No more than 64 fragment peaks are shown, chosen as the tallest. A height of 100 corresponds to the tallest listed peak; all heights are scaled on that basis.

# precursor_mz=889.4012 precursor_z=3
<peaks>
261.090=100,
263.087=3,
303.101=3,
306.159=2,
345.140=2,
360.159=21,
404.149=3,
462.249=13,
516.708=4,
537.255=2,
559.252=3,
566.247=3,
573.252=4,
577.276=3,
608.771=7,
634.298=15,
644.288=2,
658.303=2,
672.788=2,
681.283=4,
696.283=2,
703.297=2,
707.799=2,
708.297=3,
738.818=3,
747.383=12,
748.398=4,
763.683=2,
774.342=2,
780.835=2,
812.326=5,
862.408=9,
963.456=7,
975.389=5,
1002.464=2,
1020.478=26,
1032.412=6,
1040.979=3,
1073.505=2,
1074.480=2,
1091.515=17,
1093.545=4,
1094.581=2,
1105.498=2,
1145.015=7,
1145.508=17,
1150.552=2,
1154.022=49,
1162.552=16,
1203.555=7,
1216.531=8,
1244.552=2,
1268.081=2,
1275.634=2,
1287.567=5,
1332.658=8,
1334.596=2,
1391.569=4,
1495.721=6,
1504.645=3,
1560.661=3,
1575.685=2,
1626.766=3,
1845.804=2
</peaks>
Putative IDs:
#1 MEVPESETHMYGIAAGTDLGDGVMR	very strong
Elemental formula: C111H176N30O40S3; Calculated mass: 2665.1822 Da; Share of listed intensity explained: 79%; Backbone bonds with an ion: 19 of 24; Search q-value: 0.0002; From protein: UTP--glucose-1-phosphate uridylyltransferase (galU, Q1DCE1); Position in protein: 168-192; Neutral mass: 2665.182 Da; Termini: one end was not made by the enzyme; Order taken from the database: S6-H9, G22-V23, M24-R25
Fragment assignments:
306.159 → y2
462.249 → y4
577.276 → y5
634.298 → y6
747.383 → y7
862.408 → y8
963.456 → y9
1020.478 → y10
1091.515 → y11
1162.552 → y12
1275.634 → y13
1332.658 → y14
1495.721 → y15
1626.766 → y16
1040.979 → y20^2
1105.498 → y21^2
1154.022 → y22^2
1203.555 → y23^2
1268.081 → y24^2
261.090 → b2
360.159 → b3
1391.569 → b12
696.283 → b12^2
1504.645 → b13
1575.685 → b14
1002.464 → y10-H2O
1073.505 → y11-H2O
1074.480 → y11-NH3
537.255 → y11-H2O^2
1145.015 → y22-H2O^2
345.140 → int(AGTD)
681.283 → int(PESETH)
1145.508 → y22-H2O^2 iso1

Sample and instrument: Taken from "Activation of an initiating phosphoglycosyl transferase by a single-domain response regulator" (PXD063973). The sample originates from Myxococcus xanthus DK 1622. Experimental condition: strain: DK1622 background; material: cells. Proteolysis: trypsin. Spectra were acquired by HCD fragmentation; the instrument was Orbitrap Exploris 480.